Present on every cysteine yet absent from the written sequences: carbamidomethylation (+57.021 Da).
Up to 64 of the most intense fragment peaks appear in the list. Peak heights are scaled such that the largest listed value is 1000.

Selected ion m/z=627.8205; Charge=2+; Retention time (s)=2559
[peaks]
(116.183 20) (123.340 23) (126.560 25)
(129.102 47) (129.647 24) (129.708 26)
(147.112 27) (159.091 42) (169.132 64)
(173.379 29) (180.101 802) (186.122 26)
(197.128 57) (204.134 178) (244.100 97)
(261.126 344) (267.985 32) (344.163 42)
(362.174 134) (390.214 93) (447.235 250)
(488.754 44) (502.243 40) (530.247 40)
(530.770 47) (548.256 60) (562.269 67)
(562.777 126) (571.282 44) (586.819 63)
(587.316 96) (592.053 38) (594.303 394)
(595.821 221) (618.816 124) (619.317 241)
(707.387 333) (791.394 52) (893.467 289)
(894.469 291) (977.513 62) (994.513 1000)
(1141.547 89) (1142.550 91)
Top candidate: LM(ox)TWLFGWGK
Match confidence: 99%
Not ruled out: nothing close
Formula: C62H87N13O13S
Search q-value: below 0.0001
Protein match: Propanediol diffusion facilitator (pduF, A0A0D8FQ22)
Residues: 217-226
Taxon: Ferrimicrobium acidiphilum
Measured neutral mass: 1253.626 Da
Order not fixed by the main ion series: none
Ions assigned:
- y1-H2O, 129.10
- y1, 147.11
- immonium W, 159.09
- y2-H2O, 186.12
- b2-CH4SO, 197.13
- y2, 204.13
- b2, 261.13
- b3-H2O, 344.16
- b3, 362.17
- y3, 390.21
- y4, 447.24
- y8-H2O^2, 488.75
- b4-H2O, 530.25
- b4, 548.26
- y9-H2O^2, 562.27
- y9^2, 571.28
- y5, 594.30
- prec-CH4SO^2, 595.82
- prec-H2O^2, 618.82
- y6, 707.39
- y7, 893.47
- y7 isotope, 894.47
- y8, 994.51
- y9, 1141.55
- y9 isotope, 1142.55

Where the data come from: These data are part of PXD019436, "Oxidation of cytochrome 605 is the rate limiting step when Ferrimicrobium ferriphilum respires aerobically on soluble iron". Sample from Ferrimicrobium acidiphilum DSM 19497. Experimental condition: strain: DSM 19497; material: cells. Protease for the digest: trypsin. Note that the data were acquired on Orbitrap Fusion with HCD fragmentation.